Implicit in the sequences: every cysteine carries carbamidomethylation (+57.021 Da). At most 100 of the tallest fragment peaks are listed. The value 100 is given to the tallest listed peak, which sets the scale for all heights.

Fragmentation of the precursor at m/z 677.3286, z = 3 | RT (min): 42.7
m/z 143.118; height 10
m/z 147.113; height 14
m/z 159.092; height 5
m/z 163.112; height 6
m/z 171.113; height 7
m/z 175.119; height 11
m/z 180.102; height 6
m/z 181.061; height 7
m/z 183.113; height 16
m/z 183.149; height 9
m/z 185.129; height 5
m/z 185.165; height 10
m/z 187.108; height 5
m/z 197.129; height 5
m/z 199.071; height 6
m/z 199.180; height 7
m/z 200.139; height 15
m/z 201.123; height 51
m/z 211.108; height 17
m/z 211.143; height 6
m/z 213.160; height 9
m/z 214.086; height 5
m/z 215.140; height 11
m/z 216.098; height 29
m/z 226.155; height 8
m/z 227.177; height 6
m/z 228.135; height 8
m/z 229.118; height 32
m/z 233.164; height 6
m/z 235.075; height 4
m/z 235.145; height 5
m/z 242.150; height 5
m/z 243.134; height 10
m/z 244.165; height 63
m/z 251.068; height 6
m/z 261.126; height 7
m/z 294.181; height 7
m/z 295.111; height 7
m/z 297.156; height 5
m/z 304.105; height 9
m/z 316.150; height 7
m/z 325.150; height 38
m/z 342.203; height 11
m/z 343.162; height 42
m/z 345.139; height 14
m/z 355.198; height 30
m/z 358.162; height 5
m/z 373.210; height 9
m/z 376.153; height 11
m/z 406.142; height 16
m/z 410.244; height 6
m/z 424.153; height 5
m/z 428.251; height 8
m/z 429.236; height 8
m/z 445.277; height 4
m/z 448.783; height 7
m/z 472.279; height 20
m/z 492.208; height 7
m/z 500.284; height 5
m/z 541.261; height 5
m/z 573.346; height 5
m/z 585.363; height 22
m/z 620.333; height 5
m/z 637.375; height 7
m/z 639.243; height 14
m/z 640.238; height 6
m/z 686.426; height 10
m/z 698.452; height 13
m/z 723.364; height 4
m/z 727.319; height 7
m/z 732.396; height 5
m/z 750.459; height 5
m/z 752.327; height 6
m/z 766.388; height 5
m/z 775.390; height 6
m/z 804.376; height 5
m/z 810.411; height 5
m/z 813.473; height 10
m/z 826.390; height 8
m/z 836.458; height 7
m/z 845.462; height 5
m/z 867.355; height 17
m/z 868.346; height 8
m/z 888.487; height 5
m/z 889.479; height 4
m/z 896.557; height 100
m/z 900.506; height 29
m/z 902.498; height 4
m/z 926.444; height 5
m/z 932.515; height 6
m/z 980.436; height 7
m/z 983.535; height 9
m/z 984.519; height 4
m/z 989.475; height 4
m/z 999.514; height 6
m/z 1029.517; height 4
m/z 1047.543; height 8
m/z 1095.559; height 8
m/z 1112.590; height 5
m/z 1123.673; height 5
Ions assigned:
| m/z | ion |
|---|---|
| 147.11 | y1+ +K |
| 244.17 | y2+ +P |
| 373.21 | y3+ +E |
| 187.11 | y3++ |
| 472.28 | y4+ +V |
| 585.36 | y5+ +I |
| 698.45 | y6+ +I |
| 813.47 | y7+ +D |
| 900.51 | y8+ +S |
| 1047.54 | y9+ +M(ox) |
| 226.16 | y2-H2O+ |
| 355.20 | y3-H2O+ |
| 316.15 | internal-SDI |
| 342.20 | internal-IDL |
| 376.15 | internal-DLM(ox) |
| 406.14 | internal-MEY-H2O |
| 424.15 | internal-MEY |
| 429.24 | internal-SDII |
Assignment: SMEYMIDLM(ox)SDIIVEPK [0.65]; or SM(ox)EYMIDLMSDIIVEPK [0.20]
Same sequence; the site is what is uncertain.
Neutral mass: 2028.964 Da

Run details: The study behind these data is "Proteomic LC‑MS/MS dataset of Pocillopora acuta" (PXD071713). The biological source of the sample is Pocillopora acuta. Recorded for this sample: material: whole larvae (pool of 10); time: stage 4 settler. The digesting enzyme was trypsin. The mass spectrometer used was Q Exactive HF, with HCD as the fragmentation method.